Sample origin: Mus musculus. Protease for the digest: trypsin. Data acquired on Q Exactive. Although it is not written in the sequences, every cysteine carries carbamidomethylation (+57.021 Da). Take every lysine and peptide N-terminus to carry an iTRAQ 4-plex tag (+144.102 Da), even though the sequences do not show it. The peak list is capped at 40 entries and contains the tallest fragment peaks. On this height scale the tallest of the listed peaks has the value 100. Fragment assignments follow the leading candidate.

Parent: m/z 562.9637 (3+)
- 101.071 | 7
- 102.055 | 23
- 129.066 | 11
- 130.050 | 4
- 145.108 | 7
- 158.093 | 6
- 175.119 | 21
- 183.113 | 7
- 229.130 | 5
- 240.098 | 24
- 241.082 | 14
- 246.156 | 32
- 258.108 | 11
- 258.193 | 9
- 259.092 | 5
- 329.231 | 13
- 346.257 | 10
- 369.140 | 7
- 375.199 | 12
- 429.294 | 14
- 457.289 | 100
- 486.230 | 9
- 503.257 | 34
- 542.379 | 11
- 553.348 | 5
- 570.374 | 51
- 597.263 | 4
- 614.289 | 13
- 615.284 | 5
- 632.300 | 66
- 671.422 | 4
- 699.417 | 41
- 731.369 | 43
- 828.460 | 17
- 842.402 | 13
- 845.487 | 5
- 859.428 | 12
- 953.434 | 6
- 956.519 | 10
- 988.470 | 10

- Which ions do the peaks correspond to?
  - 101.071: immonium Q
- 102.055: immonium E
- 145.108: cleaved tag
- 158.093: y1-NH3
- 175.119: y1
- 229.130: y2-NH3
- 240.098: internal EQ-H2O
- 241.082: internal EE-H2O
- 246.156: y2
- 258.108: internal EQ
- 258.193: b1
- 259.092: internal EE
- 329.231: b2
- 375.199: y3
- 429.294: a3
- 457.289: b3
- 486.230: y4-NH3
- 503.257: y4
- 542.379: a4
- 553.348: b4-NH3
- 570.374: b4
- 614.289: y5-H2O
- 632.300: y5
- 671.422: a5
- 699.417: b5
- 731.369: y6
- 828.460: b6
- 842.402: y7-NH3
- 859.428: y7
- 956.519: b7
- 988.470: y8

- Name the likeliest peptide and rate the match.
    IAQLEEQVEQEAR (99%)